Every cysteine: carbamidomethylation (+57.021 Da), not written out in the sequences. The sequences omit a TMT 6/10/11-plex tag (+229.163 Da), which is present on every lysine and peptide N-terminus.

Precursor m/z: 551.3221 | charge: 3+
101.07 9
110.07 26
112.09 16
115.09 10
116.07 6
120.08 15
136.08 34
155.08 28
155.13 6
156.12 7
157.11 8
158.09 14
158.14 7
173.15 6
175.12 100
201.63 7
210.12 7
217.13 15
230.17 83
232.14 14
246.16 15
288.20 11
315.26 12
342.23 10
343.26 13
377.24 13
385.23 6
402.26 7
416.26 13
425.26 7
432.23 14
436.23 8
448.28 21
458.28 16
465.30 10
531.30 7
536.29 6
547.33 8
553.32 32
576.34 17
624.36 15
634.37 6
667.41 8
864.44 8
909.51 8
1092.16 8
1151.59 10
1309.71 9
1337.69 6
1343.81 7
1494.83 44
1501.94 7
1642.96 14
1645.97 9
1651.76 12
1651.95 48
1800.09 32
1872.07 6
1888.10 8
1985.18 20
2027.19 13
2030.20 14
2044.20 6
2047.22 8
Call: IYQSVKNEGR (highly likely, 90%)
Modifications: only the fixed ones | Elemental formula: C67[13C]8H124N18[15N]2O21 | Calculated monoisotopic mass: 1650.9459 Da | Matched intensity: 37% | Backbone bonds with an ion: 4 of 9 | Protein: Helicase-like transcription factor (HLTF, Q14527) | Residues: 677-686 | Taxon: Homo sapiens
Identified fragments:
y1+: 175.12
cleaved tag: 230.17
prec+: 1651.95
Imm-Y: 136.08
Imm-R-NH3: 112.09
y2+: 232.14
y1-NH3+: 158.09
b1+: 343.26
a1+: 315.26
y9+: 1309.71
Imm-Q: 101.07
y1-H2O+: 157.11
b3+: 634.37

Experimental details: The origin of the sample is Homo sapiens. The peptides come from proteins digested with trypsin. Measured on Q Exactive HF-X. Peaks come from MaxQuant's processed lists, in which most multiply charged fragments are given as 1+.